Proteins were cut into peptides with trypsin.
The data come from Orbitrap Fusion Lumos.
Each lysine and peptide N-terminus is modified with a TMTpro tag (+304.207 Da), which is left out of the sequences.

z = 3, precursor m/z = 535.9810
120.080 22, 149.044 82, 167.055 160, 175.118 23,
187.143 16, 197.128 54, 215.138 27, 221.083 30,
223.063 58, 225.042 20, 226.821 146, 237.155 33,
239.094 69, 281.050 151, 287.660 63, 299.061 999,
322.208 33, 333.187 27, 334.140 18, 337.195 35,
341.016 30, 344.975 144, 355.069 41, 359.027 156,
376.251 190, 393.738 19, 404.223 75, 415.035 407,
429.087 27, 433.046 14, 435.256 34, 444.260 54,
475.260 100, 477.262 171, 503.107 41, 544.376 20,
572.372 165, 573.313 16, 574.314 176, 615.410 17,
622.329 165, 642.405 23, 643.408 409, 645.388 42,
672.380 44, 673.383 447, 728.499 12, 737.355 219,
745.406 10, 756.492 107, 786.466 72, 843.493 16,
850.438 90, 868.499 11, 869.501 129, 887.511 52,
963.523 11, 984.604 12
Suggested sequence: APVALLDFAASAR
Conf.: 99%
Mods: only the fixed ones | Formula: C67[13C]7H121N17[15N]2O20 | Share of listed intensity explained: 29% | Bond coverage: 10 of 12 | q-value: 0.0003 | Stretches of unproven order: P2-V3, S11-A12
Peak assignments:
120.080 22 imm. F, 149.044 82 none, 167.055 160 none, 175.118 23 y1,
187.143 16 none, 197.128 54 none, 215.138 27 none, 221.083 30 none,
223.063 58 none, 225.042 20 none, 226.821 146 none, 237.155 33 none,
239.094 69 none, 281.050 151 none, 287.660 63 none, 299.061 999 none,
322.208 33 none, 333.187 27 y3, 334.140 18 internal DFA, 337.195 35 none,
341.016 30 none, 344.975 144 none, 355.069 41 none, 359.027 156 none,
376.251 190 b1, 393.738 19 none, 404.223 75 y4, 415.035 407 none,
429.087 27 none, 433.046 14 none, 435.256 34 none, 444.260 54 none,
475.260 100 y5, 477.262 171 none, 503.107 41 none, 544.376 20 a3,
572.372 165 b3, 573.313 16 none, 574.314 176 none, 615.410 17 a4,
622.329 165 y6, 642.405 23 none, 643.408 409 b4, 645.388 42 none,
672.380 44 none, 673.383 447 none, 728.499 12 a5, 737.355 219 y7,
745.406 10 none, 756.492 107 b5, 786.466 72 none, 843.493 16 none,
850.438 90 y8, 868.499 11 none, 869.501 129 none, 887.511 52 none,
963.523 11 y9, 984.604 12 b7